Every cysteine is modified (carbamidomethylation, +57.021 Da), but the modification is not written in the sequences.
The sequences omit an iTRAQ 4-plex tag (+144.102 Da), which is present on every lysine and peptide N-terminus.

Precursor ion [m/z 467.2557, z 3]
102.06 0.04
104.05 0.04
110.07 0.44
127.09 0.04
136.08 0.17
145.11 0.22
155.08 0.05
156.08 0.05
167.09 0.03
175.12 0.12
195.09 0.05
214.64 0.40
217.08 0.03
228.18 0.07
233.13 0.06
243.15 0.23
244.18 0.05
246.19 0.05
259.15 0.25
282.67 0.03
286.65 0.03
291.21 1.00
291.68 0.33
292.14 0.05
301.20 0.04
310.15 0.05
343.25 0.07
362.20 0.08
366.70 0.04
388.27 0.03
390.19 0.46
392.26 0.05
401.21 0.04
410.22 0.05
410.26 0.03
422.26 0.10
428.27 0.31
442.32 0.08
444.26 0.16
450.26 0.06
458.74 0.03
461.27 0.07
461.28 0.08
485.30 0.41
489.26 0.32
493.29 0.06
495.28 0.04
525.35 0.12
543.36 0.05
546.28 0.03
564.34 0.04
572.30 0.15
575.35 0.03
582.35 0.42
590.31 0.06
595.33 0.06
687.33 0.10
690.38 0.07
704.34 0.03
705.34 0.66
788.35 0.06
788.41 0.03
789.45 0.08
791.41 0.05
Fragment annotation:
m/z 104.05: imm. M
m/z 110.07: imm. H
m/z 127.09: int. PG-CO
m/z 145.11: cleaved tag
m/z 155.08: int. PG
m/z 167.09: int. GH-CO
m/z 195.09: int. GH
m/z 214.64: y2^2+
m/z 217.08: int. TD
m/z 243.15: y3^2+
m/z 259.15: b1
m/z 291.21: y1
m/z 291.68: y4^2+
m/z 292.14: int. PGH
m/z 362.20: a2
m/z 390.19: b2
m/z 410.26: y2-H2O
m/z 428.27: y2
m/z 461.27: a3
m/z 485.30: y3
m/z 489.26: b3
m/z 564.34: y4-H2O
m/z 572.30: b4-H2O
m/z 582.35: y4
m/z 590.31: b4
m/z 687.33: b5-H2O
m/z 705.34: b5
Leading candidate: NMVTDIPGHK
Est. probability: 99%
Also possible: none found
Mods: only the fixed ones
Molecular formula: C55[13C]6H102N16[15N]2O17S
Theoretical neutral mass: 1398.7533 Da
Mass error: -5.7 ppm
Backbone bonds with an ion: 9 of 9
Precursor neutral mass: 1398.745 Da
Order not shown by the fragments: none

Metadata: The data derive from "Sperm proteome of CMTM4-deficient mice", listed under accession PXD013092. Sample: Mus musculus. Conditions of this sample: material: sperm; itraq mix: Cmtm4 knockout and wild type. Digest: trypsin. Measured on Q Exactive.